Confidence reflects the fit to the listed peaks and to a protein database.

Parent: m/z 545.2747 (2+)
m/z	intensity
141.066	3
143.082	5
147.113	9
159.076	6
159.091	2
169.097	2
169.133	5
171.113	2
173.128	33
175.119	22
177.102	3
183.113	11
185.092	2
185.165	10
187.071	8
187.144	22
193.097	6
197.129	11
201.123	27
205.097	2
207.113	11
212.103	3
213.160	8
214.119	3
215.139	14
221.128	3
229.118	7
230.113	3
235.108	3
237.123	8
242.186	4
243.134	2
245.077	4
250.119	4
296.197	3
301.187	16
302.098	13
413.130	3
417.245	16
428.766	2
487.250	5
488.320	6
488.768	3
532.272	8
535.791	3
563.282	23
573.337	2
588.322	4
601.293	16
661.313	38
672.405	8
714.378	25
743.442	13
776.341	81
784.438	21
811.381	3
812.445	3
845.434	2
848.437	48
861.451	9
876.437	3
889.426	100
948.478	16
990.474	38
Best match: VTLDEDLER
Confidence: secure, 99%
Modifications: none
Share of listed intensity explained: 54%
Backbone bonds with an ion: 7 of 8
From protein: von Willebrand factor A domain-containing protein 5B1 (Vwa5b1, A9Z1V5)
Protein positions: 109-117
Observed mass: 1088.535 Da
Order not fixed by the main ion series: L7-E8
Peak identities: 175.119 -> y1 | 417.245 -> y3 | 532.272 -> y4 | 661.313 -> y5 | 776.341 -> y6 | 889.426 -> y7 | 990.474 -> y8 | 201.123 -> b2 | 183.113 -> b2-H2O | 296.197 -> b3-H2O | 173.128 -> a2 | 187.144 -> int TL-CO | 197.129 -> int TL-H2O | 215.139 -> int TL | 229.118 -> int LD | 243.134 -> int LE | 245.077 -> int DE

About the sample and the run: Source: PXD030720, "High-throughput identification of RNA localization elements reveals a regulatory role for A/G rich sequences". The sample was sourced from Mus musculus. Recorded for this sample: material: RNA pull-down eluate from differentiated neuronal cell lysate; extract: desthiobiotinylated RNA affinity purification. Digested with trypsin. Spectrometer: Q Exactive HF. These are deconvoluted peaks, so an ion of higher charge, the precursor included, can appear at its 1+ m/z.